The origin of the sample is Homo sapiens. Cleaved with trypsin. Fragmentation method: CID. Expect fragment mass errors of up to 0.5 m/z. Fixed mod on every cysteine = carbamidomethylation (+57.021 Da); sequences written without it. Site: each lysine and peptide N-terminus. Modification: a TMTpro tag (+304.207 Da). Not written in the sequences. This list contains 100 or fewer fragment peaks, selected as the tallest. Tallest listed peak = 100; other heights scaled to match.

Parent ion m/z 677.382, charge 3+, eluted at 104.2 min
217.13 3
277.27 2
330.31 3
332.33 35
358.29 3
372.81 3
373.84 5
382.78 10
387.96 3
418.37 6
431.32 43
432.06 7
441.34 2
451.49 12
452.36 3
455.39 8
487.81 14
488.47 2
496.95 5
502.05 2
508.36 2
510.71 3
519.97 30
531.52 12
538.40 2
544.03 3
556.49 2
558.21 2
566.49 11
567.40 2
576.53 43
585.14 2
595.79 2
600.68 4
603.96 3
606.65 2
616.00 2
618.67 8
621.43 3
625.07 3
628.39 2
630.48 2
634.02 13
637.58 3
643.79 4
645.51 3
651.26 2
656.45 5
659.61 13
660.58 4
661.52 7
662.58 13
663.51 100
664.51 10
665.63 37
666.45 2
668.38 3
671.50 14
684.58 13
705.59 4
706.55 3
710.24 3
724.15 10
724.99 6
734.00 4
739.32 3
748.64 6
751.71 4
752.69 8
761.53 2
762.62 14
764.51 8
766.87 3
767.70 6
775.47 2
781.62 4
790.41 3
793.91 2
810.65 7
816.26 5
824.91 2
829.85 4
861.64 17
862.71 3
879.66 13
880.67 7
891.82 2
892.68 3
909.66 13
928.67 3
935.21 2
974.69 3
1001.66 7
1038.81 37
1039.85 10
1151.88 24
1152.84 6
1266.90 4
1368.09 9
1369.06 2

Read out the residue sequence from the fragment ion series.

With a charge of 3+, the precursor at m/z 677.382 amounts to 2029.124 Da as a neutral molecule.

y ions, from the C-terminus, starting at water plus a proton (19.018):
y1 451.49: +432.47 = K(+304.21)
y2 566.49: +115.00 = D
y3 663.51: +97.02 = P
y4 764.51: +101.00 = T
y5 879.66: +115.15 = D
From the final y ion to the whole peptide (MH+): 1150.47 = a gap (residues unknown)

b ions, from the N-terminus, starting at a proton (1.007):
b1 418.37: +417.36 = L/I with the terminal +304.21
b2 531.52: +113.15 = L/I
b3 618.67: +87.15 = S
b4 705.59: +86.92 = S
b5 762.62: +57.03 = G
b6 909.66: +147.04 = F
b7 1038.81: +129.15 = E
b8 1151.88: +113.07 = L/I
b9 1266.90: +115.02 = D

The peptide LLSSGFEIDTPDK is the match, with a theoretical mass of 2029.123 Da. The masses do not tell L from I, so that choice is not read from the ladders.

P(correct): 99%
Fragment matches: 451.49 is y1 | 566.49 is y2 | 663.51 is y3 | 332.33 is y3++ | 764.51 is y4 | 382.78 is y4++ | 879.66 is y5 | 496.95 is y6++ | 418.37 is b1 | 531.52 is b2 | 618.67 is b3 | 705.59 is b4 | 762.62 is b5 | 909.66 is b6 | 455.39 is b6++ | 1038.81 is b7 | 519.97 is b7++ | 1151.88 is b8 | 576.53 is b8++ | 1266.90 is b9 | 634.02 is b9++ | 684.58 is b10++ | 645.51 is y3-H2O | 861.64 is y5-H2O | 974.69 is y6-H2O | 724.15 is b11-H2O++ | 671.50 is parent-H2O+++ | 452.36 is y1 iso1 | 567.40 is y2 iso1 | 664.51 is y3 iso1 | 862.71 is y5-H2O iso1 | 880.67 is y5 iso1 | 1039.85 is b7 iso1 | 1152.84 is b8 iso1